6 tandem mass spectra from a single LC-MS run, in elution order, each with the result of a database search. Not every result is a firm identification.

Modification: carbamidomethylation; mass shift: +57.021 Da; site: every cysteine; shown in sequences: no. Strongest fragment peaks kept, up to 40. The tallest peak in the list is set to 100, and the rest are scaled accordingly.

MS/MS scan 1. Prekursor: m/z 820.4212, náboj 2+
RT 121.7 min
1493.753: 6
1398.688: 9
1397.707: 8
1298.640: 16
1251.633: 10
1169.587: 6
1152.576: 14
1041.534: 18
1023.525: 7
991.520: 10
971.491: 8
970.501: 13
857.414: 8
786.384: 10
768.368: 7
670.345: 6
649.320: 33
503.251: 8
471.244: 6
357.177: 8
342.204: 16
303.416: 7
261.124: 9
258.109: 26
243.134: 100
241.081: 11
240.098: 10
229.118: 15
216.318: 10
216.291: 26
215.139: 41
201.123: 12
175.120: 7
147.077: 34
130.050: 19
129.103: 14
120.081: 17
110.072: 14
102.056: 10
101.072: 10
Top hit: IEVEQALAHPYLEQ (confident, 99%)
Formula: C74H114N18O24 | Bond coverage: 10 of 13 | Protein: Mitogen-activated protein kinase 1 (MAPK1, P28482) | Species: Homo sapiens
Ions assigned: y1 (147.08), y5 (649.32), y6 (786.38), y7 (857.41), y8 (970.50), y9 (1041.53), y10 (1169.59), y11 (1298.64), y12 (1397.71), b2 (243.13), b3 (342.20), b4 (471.24), b6 (670.35), b9 (991.52), b11 (1251.63), b13 (1493.75), y1-NH3 (130.05), y2-H2O (258.11), y6-H2O (768.37), y9-H2O (1023.53), y10-NH3 (1152.58), a2 (215.14), internal-EV-CO (201.12), internal-EV (229.12), internal-PY (261.12), internal-VEQ (357.18), internal-PYLE (503.25), Imm-Q (101.07), Imm-E (102.06), Imm-H (110.07)

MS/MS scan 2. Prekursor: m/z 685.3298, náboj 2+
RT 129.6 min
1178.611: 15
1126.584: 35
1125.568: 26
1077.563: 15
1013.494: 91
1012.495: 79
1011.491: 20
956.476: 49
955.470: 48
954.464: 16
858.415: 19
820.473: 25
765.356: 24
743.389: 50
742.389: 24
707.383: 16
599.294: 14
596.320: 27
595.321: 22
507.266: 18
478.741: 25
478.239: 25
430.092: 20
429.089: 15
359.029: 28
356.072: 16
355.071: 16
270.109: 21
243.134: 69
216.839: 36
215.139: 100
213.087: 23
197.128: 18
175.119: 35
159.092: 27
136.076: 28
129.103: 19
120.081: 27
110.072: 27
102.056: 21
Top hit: N(deam)GAWEIVHWEK (doubtful, 25%)
Ions assigned: y4 (599.29), y8 (1126.58), y1-H2O (129.10), Imm-E (102.06), Imm-H (110.07), Imm-W (159.09)

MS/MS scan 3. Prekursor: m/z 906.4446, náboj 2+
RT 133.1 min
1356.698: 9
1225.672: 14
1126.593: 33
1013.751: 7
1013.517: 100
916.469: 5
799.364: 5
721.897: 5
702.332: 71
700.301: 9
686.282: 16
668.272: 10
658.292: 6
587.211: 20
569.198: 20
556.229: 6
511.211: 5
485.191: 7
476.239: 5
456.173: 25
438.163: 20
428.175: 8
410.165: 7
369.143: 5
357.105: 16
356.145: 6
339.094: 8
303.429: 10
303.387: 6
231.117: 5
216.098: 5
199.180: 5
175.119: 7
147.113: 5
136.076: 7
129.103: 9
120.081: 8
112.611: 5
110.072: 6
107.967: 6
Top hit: D(-h2o)GDSVMVLPTIPEEEAK (tentative, 40%); else DGD(-h2o)SVMVLPTIPEEEAK (tentative, 40%); else DGDS(-h2o)VMVLPTIPEEEAK (doubtful, 10%)
Protein: Peroxiredoxin-6 (PRDX6, P30041) | Species: Homo sapiens
Ions assigned (top candidate): y1 (147.11), y4 (476.24), y6 (702.33), y8 (916.47), y9 (1013.52), y10 (1126.59), y11 (1225.67), y12 (1356.70), b4 (357.11), b5 (456.17), b6 (587.21), b7 (686.28), b8 (799.36), y1-H2O (129.10), b4-H2O (339.09), b5-H2O (438.16), b6-H2O (569.20), b7-H2O (668.27), a5 (428.18), a7 (658.29), internal-VM (231.12), internal-PEE (356.15), internal-PEEE (485.19), internal-PEEEA (556.23)

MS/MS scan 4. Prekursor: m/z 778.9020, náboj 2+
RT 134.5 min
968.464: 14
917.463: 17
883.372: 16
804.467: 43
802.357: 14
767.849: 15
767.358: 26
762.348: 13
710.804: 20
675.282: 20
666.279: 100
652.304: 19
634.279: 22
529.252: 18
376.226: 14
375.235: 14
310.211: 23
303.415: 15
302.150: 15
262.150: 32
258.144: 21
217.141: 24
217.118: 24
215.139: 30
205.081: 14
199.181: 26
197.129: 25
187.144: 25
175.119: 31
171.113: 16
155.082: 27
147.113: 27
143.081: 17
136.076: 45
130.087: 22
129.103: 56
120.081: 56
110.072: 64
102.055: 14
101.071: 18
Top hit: LTLYDIAHTPGVAAD (tentative, 45%)
Ions assigned: y2 (205.08), y6 (529.25), y8 (767.36), b2 (215.14), b2-H2O (197.13), b3-H2O (310.21), a2 (187.14), Imm-H (110.07), Imm-Y (136.08)

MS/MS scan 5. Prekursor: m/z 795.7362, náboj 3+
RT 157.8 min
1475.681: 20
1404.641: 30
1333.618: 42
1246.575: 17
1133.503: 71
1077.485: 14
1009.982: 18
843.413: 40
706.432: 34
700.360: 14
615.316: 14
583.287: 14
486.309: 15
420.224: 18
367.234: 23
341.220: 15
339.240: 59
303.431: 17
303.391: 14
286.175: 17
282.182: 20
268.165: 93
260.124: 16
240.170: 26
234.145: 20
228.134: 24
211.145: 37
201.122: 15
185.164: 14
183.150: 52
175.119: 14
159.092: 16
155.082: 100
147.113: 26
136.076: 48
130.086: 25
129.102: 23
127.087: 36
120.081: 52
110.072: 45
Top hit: GPLVFGEPIAASLGTD(-h2o)GTHYWSK (tentative, 45%); else GPLVFGEPIAASLGT(-h2o)DGTHYWSK (doubtful, 20%); else GPLVFGEPIAASLGTDGT(-h2o)HYWSK (doubtful, 20%)
Protein: Dihydropyrimidinase-related protein 1 (CRMP1, Q14194) | Species: Homo sapiens
Ions assigned (top candidate): y1 (147.11), y2 (234.15), y3 (420.22), y4 (583.29), y10 (1133.50), y11 (1246.58), y12 (1333.62), y13 (1404.64), y14 (1475.68), y16++ (843.41), y19++ (1009.98), b2 (155.08), b3 (268.17), b4 (367.23), b7 (700.36), y1-H2O (129.10), y1-NH3 (130.09), a2 (127.09), a3 (240.17), a4 (339.24), internal-PL-CO (183.15), internal-SL (201.12), internal-PL (211.15), internal-PIA (282.18), Imm-H (110.07), Imm-F (120.08), Imm-Y (136.08), Imm-W (159.09)

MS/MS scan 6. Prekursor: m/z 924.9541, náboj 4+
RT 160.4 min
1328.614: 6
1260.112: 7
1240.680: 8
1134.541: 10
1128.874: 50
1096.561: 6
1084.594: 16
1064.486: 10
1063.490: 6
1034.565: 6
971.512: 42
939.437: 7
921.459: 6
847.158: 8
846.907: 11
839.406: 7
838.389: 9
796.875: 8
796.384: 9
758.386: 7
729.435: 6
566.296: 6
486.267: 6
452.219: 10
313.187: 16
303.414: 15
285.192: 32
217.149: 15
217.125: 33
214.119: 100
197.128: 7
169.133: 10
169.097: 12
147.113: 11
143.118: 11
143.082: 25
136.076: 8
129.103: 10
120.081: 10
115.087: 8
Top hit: AAAVPVEFQEHHLSEVQN(deam)MASEEKLEQVLSSMK (leaning, 70%); else AAAVPVEFQEHHLSEVQ(deam)NMASEEKLEQVLSSMK (doubtful, 15%)
Protein: Isocitrate dehydrogenase [NAD] subunit beta, mitochondrial (IDH3B, O43837) | Species: Homo sapiens
Ions assigned (top candidate): y1 (147.11), y4 (452.22), y9 (1034.57), y20++ (1134.54), y29+++ (1128.87), b2 (143.08), b3 (214.12), b4 (313.19), y1-H2O (129.10), y15-NH3++ (846.91), a2 (115.09), a4 (285.19), internal-VP-CO (169.13), internal-VP (197.13), Imm-F (120.08)

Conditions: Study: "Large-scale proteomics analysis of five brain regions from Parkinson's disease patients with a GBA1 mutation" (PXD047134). This one is from Homo sapiens. The sample: material: brain tissue; clinical group: idiopathic Parkinson's disease. Digest: trypsin. The instrument in this experiment was Q Exactive HF; ions were fragmented by HCD.